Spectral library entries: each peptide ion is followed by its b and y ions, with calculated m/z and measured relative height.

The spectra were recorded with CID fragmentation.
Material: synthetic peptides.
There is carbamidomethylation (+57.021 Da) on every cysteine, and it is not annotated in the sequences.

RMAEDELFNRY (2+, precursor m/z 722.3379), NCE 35
- 338.182/2 = y(2)
- 356.692/2 = y(5)^2+
- 359.186/5 = b(3)
- 452.225/5 = y(3)
- 478.727/2 = y(7)^2+
- 488.229/16 = b(4)
- 496.729/5 = b(8)^2+
- 578.767/3 = y(9)^2+
- 599.294/6 = y(4)
- 603.255/100 = b(5)
- 631.801/38 = b(10)^2+
- 712.378/27 = y(5)
- 732.298/17 = b(6)
- 841.420/87 = y(6)
- 845.382/22 = b(7)
- 956.447/16 = y(7)
- 992.451/17 = b(8)
- 1085.490/3 = y(8)
- 1106.494/10 = b(9)
- 1156.527/6 = y(9)
- 1287.567/11 = y(10)

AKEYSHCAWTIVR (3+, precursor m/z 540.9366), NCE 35
- 175.119/4 = y(1)
- 200.139/7 = b(2)
- 244.663/2 = y(4)^2+
- 274.187/3 = y(2)
- 329.182/5 = b(3)
- 358.672/4 = b(6)^2+
- 387.271/7 = y(3)
- 438.687/13 = b(7)^2+
- 453.237/9 = y(7)^2+
- 474.206/9 = b(8)^2+
- 488.319/25 = y(4)
- 521.766/32 = y(8)^2+
- 565.282/10 = y(9)^2+
- 567.245/12 = b(9)^2+
- 579.277/1 = b(5)
- 617.769/5 = b(10)^2+
- 646.814/23 = y(10)^2+
- 674.398/30 = y(5)
- 711.335/100 = y(11)^2+
- 716.336/9 = b(6)
- 723.845/2 = b(12)^2+
- 745.436/18 = y(6)
- 775.383/2 = y(12)^2+
- 905.466/10 = y(7)
- 947.404/2 = b(8)

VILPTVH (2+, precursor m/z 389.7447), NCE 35
- 213.160/49 = b(2)
- 283.668/6 = y(5)^2+
- 326.244/23 = b(3)
- 340.211/1 = y(6)^2+
- 453.246/39 = y(4)
- 524.344/2 = b(5)
- 566.330/100 = y(5)
- 679.414/2 = y(6)

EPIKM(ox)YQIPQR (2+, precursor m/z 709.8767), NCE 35
- 400.230/100 = y(3)
- 513.314/17 = y(4)
- 540.287/33 = y(8)^2+
- 596.829/17 = y(9)^2+
- 645.355/83 = y(10)^2+
- 804.436/33 = y(6)
- 951.472/33 = y(7)
- 1019.523/17 = b(8)

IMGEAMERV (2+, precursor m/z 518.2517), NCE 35
- 245.132/22 = b(2)
- 274.187/4 = y(2)
- 302.153/4 = b(3)
- 403.230/13 = y(3)
- 431.196/10 = b(4)
- 459.712/31 = b(8)^2+
- 461.710/12 = y(8)^2+
- 502.233/6 = b(5)
- 534.270/14 = y(4)
- 605.308/22 = y(5)
- 633.273/4 = b(6)
- 734.350/4 = y(6)
- 762.316/3 = b(7)
- 791.372/100 = y(7)
- 922.412/8 = y(8)

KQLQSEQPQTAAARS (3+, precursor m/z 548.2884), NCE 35
- 262.151/2 = y(2)
- 288.659/1 = y(6)^2+
- 333.188/6 = y(3)
- 357.693/4 = b(6)^2+
- 370.245/4 = b(3)
- 401.214/100 = y(8)^2+
- 404.225/21 = y(4)
- 421.722/19 = b(7)^2+
- 465.244/6 = y(9)^2+
- 470.248/3 = b(8)^2+
- 475.262/20 = y(5)
- 498.303/10 = b(4)
- 534.278/8 = b(9)^2+
- 573.281/10 = y(11)^2+
- 576.310/37 = y(6)
- 585.336/19 = b(5)
- 620.320/8 = b(11)^2+
- 637.310/4 = y(12)^2+
- 655.839/7 = b(12)^2+
- 691.357/3 = b(13)^2+
- 693.852/2 = y(13)^2+
- 704.369/3 = y(7)
- 714.378/14 = b(6)
- 769.408/2 = b(14)^2+
- 801.421/21 = y(8)
- 842.437/64 = b(7)
- 939.489/1 = b(8)

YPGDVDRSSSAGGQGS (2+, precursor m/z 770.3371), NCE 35
- 261.123/2 = b(2)
- 291.130/2 = y(3)
- 318.145/2 = b(3)
- 405.173/7 = y(5)
- 433.172/9 = b(4)
- 476.210/6 = y(6)
- 504.721/4 = y(11)^2+
- 532.240/5 = b(5)
- 532.736/2 = b(10)^2+
- 554.255/2 = y(12)^2+
- 563.242/8 = y(7)
- 568.254/4 = b(11)^2+
- 596.765/3 = b(12)^2+
- 611.768/3 = y(13)^2+
- 625.276/4 = b(13)^2+
- 640.279/8 = y(14)^2+
- 647.267/18 = b(6)
- 650.274/3 = y(8)
- 689.305/100 = b(14)^2+
- 717.816/35 = b(15)^2+
- 737.306/8 = y(9)
- 803.368/10 = b(7)
- 890.400/9 = b(8)
- 893.407/25 = y(10)
- 977.432/18 = b(9)
- 1008.434/20 = y(11)
- 1064.464/15 = b(10)
- 1107.503/21 = y(12)
- 1135.501/40 = b(11)
- 1192.523/14 = b(12)
- 1222.529/2 = y(13)
- 1249.544/13 = b(13)
- 1279.551/17 = y(14)
- 1377.603/2 = b(14)

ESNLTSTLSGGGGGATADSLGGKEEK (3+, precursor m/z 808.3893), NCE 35
- 331.125/3 = b(3)
- 380.714/2 = y(7)^2+
- 444.209/4 = b(4)
- 481.743/2 = y(9)^2+
- 517.262/1 = y(10)^2+
- 545.257/3 = b(5)
- 590.314/1 = y(5)
- 603.304/2 = y(12)^2+
- 631.815/2 = y(13)^2+
- 632.289/3 = b(6)
- 647.336/2 = y(6)
- 660.326/3 = y(14)^2+
- 688.836/5 = y(15)^2+
- 717.347/12 = y(16)^2+
- 733.336/5 = b(7)
- 745.858/45 = y(17)^2+
- 760.420/2 = y(7)
- 789.374/76 = y(18)^2+
- 846.420/34 = b(8)
- 847.452/14 = y(8)
- 896.440/33 = y(20)^2+
- 933.452/4 = b(9)
- 939.956/78 = y(21)^2+
- 962.479/1 = y(9)
- 990.474/100 = b(10)
- 1033.516/2 = y(10)
- 1047.495/11 = b(11)
- 1074.506/1 = b(24)^2+
- 1104.517/8 = b(12)
- 1134.564/1 = y(11)

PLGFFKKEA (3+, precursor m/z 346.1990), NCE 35
- 211.144/10 = b(2)
- 219.098/14 = y(2)
- 238.147/1 = y(4)^2+
- 268.166/5 = b(3)
- 311.682/6 = y(5)^2+
- 385.216/5 = y(6)^2+
- 409.750/7 = b(7)^2+
- 413.727/76 = y(7)^2+
- 415.234/12 = b(4)
- 470.269/100 = y(8)^2+
- 474.271/10 = b(8)^2+
- 475.287/12 = y(4)
- 562.302/3 = b(5)
- 622.356/5 = y(5)
- 690.397/1 = b(6)

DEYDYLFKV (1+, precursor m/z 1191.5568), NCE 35
- 393.250/20 = y(3)
- 408.140/11 = b(3)
- 506.334/22 = y(4)
- 523.167/23 = b(4)
- 669.397/66 = y(5)
- 686.230/27 = b(5)
- 784.424/13 = y(6)
- 799.314/100 = b(6)
- 946.383/98 = b(7)
- 947.487/62 = y(7)
- 1074.478/17 = b(8)
- 1076.530/60 = y(8)

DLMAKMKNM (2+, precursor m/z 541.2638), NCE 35
- 229.118/48 = b(2)
- 264.101/23 = y(2)
- 326.169/2 = y(5)^2+
- 360.159/31 = b(3)
- 361.688/7 = y(6)^2+
- 392.196/11 = y(3)
- 409.717/6 = b(7)^2+
- 427.208/92 = y(7)^2+
- 431.196/20 = b(4)
- 466.738/59 = b(8)^2+
- 483.750/64 = y(8)^2+
- 523.237/37 = y(4)
- 559.291/7 = b(5)
- 651.332/48 = y(5)
- 690.331/24 = b(6)
- 722.369/100 = y(6)
- 818.426/61 = b(7)
- 853.409/70 = y(7)
- 932.469/5 = b(8)

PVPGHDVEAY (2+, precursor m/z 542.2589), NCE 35
- 182.081/16 = y(1)
- 197.128/23 = b(2)
- 253.118/9 = y(2)
- 302.148/1 = b(6)^2+
- 351.203/2 = b(4)
- 382.161/3 = y(3)
- 416.203/11 = b(8)^2+
- 444.198/17 = y(8)^2+
- 451.722/55 = b(9)^2+
- 481.229/3 = y(4)
- 488.262/5 = b(5)
- 493.733/1 = y(9)^2+
- 596.256/2 = y(5)
- 603.289/4 = b(6)
- 702.357/8 = b(7)
- 733.315/1 = y(6)
- 790.337/1 = y(7)
- 831.400/15 = b(8)
- 887.389/100 = y(8)
- 902.437/24 = b(9)

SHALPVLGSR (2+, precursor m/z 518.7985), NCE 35
- 225.098/40 = b(2)
- 296.135/42 = b(3)
- 319.172/3 = y(3)
- 409.219/41 = b(4)
- 432.257/2 = y(4)
- 475.283/12 = y(9)^2+
- 506.272/1 = b(5)
- 531.325/1 = y(5)
- 605.341/1 = b(6)
- 628.378/100 = y(6)
- 718.425/2 = b(7)
- 741.462/33 = y(7)
- 812.499/74 = y(8)

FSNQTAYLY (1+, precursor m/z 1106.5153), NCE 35
- 477.209/7 = b(4)
- 578.257/10 = b(5)
- 630.313/13 = y(5)
- 649.294/20 = b(6)
- 758.372/2 = y(6)
- 812.357/47 = b(7)
- 872.415/13 = y(7)
- 925.441/100 = b(8)